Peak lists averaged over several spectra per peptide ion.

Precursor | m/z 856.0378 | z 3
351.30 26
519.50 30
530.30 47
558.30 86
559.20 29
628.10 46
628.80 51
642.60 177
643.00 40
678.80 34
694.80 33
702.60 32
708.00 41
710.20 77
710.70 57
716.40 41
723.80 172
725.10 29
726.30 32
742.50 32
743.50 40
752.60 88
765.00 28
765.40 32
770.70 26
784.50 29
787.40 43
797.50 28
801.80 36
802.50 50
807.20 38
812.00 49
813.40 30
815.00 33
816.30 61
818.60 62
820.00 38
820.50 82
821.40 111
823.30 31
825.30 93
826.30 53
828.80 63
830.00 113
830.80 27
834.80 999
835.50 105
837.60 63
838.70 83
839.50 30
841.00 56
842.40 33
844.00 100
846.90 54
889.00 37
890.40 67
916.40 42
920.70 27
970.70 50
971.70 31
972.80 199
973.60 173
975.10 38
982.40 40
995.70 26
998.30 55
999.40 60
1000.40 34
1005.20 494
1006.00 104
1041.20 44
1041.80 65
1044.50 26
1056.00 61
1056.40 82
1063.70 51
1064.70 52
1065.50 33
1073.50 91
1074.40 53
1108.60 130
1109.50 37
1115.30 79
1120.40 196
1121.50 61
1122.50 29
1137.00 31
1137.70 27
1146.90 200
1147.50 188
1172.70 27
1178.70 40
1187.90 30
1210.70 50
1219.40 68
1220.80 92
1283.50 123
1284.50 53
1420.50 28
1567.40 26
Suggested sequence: LC(cam)FHPASSVFHYGFEC(cam)FEGM(ox)K
Confidence: 0.99
Elemental formula: C117H160N28O32S3; Matched intensity: 30%; Cleavages seen: 13 of 20; Organism: Schizosaccharomyces pombe; Order not fixed by the main ion series: L1-C2, P5-A6, S8-V9, H11-Y12, C16-E18, M20-K21
Fragment assignments:
  351.30 y3
  558.30 b4
  559.20 b4 M+1
  642.60 y10(2+) or b11(2+)
  723.80 b12(2+)
  726.30 b6
  752.60 b13(2+)
  784.50 y12(2+)
  787.40 y6
  813.40 b7
  890.40 b15(2+)
  916.40 y7
  999.40 b9
  1000.40 b9 M+1
  1005.20 y17(2+)
  1073.50 y18(2+)
  1108.60 b18(2+)
  1120.40 y9
  1121.50 y9 M+1
  1137.00 b19(2+)
  1146.90 y19(2+)
  1283.50 y10 or b11
  1420.50 y11

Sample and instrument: Organism: Schizosaccharomyces pombe. Fragmentation type: CID. MS2 resolution: low (0.5 m/z tolerance).